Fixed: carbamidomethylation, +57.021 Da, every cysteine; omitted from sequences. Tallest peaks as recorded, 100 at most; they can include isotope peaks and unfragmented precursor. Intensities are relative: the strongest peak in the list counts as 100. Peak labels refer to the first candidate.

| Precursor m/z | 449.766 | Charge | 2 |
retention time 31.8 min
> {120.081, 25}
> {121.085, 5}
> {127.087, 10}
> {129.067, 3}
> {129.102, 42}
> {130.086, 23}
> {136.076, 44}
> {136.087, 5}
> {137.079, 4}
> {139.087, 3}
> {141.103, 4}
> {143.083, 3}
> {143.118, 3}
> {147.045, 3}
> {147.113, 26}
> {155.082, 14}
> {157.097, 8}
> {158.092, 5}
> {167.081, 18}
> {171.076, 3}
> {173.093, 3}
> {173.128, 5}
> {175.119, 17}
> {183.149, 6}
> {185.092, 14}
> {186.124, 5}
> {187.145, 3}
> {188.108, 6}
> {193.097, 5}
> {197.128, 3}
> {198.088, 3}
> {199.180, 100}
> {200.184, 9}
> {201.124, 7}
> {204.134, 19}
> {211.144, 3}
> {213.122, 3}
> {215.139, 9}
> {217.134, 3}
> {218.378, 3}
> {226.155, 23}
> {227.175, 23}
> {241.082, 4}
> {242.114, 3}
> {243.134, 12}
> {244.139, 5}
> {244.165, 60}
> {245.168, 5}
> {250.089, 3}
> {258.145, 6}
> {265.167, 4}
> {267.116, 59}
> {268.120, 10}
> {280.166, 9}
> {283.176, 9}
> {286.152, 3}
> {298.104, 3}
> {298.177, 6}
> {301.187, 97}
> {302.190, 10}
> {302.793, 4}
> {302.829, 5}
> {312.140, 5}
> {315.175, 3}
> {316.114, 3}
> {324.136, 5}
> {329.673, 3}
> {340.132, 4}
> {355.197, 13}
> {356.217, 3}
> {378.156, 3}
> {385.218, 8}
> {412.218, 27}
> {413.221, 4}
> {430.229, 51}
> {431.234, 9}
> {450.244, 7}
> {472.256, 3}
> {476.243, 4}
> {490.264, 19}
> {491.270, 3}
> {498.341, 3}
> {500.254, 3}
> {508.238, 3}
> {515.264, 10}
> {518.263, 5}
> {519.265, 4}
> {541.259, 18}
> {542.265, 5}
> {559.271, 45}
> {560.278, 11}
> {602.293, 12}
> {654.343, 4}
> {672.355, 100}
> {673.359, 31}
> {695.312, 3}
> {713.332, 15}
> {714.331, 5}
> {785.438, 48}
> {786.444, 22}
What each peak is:
127.087 int(GP-CO)
129.102 y1-H2O
130.086 y1-NH3
147.113 y1
155.082 int(GP)
199.180 a2
200.184 a2 isotope
215.139 int(IE-CO)
226.155 y2-H2O
227.175 b2
243.134 int(IE)
244.139 int(IE) isotope
244.165 y2
245.168 y2 isotope
283.176 y3-H2O
298.104 int(EEG-H2O)
301.187 y3
302.190 y3 isotope
316.114 int(EEG)
356.217 int(LIE)
412.218 y4-H2O
413.221 y4-H2O isotope
430.229 y4
431.234 y4 isotope
541.259 y5-H2O
542.265 y5-H2O isotope
559.271 y5
560.278 y5 isotope
654.343 y6-H2O
672.355 y6
673.359 y6 isotope
785.438 y7
786.444 y7 isotope
Likeliest peptide: ILIEEGPK (secure, 99%)
Formula: C41H71N9O13 | Calculated mass: 897.5171 Da | Cleavages seen: 7 of 7 | Organism: Proteus mirabilis | Stretches of unproven order: none

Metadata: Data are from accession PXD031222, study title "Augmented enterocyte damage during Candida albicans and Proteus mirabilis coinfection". The study's record names Candida albicans and Proteus mirabilis HI4320. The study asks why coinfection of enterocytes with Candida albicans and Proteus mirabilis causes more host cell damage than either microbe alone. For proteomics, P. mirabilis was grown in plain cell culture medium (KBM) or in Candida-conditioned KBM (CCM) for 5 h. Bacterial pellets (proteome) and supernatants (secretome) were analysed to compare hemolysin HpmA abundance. Experimental condition: strain: HI4320; medium: KBM cell culture medium; treatment: none (unconditioned medium); time: 5 h. enzyme=trypsin. Run on Q Exactive HF.